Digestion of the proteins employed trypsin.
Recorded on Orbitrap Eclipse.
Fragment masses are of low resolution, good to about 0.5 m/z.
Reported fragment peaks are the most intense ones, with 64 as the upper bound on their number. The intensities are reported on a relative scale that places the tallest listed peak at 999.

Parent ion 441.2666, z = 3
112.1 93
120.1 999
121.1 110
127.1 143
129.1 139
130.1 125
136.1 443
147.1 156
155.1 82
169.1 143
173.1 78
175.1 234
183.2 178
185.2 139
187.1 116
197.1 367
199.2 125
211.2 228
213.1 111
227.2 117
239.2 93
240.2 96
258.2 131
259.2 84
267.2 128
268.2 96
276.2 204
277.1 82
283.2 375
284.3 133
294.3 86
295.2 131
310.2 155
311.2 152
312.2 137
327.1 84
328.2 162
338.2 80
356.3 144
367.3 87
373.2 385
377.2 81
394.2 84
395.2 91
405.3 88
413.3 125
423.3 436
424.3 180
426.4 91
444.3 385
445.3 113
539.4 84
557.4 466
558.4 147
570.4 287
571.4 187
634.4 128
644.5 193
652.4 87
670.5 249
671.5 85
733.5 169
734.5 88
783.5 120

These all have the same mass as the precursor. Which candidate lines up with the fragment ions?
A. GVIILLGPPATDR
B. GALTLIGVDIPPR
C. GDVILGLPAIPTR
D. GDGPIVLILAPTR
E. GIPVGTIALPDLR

The answer is D, GDGPIVLILAPTR. Matched b and y fragment ions: 3 for A, 5 for B, 7 for C, 12 for D and 4 for E.

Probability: 99%
Ion assignments:
y1	175.1
y2	276.2
y3	373.2
y4	444.3
y5	557.4
y6	670.5
y7	783.5
b2	173.1
b7	652.4
y2-18	258.2
y3-17	356.3
b2-18	155.1
b6 or y5-18	539.4
y4+i	445.3
y5+i	558.4
y6+i	671.5